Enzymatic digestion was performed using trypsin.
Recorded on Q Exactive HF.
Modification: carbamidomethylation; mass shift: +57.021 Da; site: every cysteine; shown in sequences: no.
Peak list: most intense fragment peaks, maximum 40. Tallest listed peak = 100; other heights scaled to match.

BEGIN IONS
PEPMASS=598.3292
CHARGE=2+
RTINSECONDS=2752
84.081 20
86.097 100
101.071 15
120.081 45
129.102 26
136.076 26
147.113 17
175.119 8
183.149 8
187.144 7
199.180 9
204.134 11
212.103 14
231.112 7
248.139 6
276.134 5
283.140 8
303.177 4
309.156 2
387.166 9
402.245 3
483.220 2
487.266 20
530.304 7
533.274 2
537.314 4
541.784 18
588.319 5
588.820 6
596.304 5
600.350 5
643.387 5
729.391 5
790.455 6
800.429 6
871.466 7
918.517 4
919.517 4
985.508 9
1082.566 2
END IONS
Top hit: IPNAAELPWGK
Confidence in the match: 99%
Modifications: none
Elemental formula: C56H86N14O15
Calculated monoisotopic mass: 1194.6397 Da
Mass error: +3.5 ppm
Cleavages seen: 9 of 10
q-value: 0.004
Precursor neutral mass: 1194.644 Da
Specificity: one end was not made by the enzyme
Stretches of unproven order: P8-W9
Explained peaks:
m/z 147.113: y1
m/z 204.134: y2
m/z 487.266: y4
m/z 600.350: y5
m/z 729.391: y6
m/z 800.429: y7
m/z 871.466: y8
m/z 985.508: y9
m/z 1082.566: y10
m/z 541.784: y10^2
m/z 596.304: b6
m/z 129.102: y1-H2O
m/z 533.274: y10-NH3^2
m/z 183.149: a2
m/z 212.103: internal-PN
m/z 283.140: internal-PNA
m/z 483.220: internal-PNAAE
m/z 84.081: imm K-NH3
m/z 86.097: imm L/I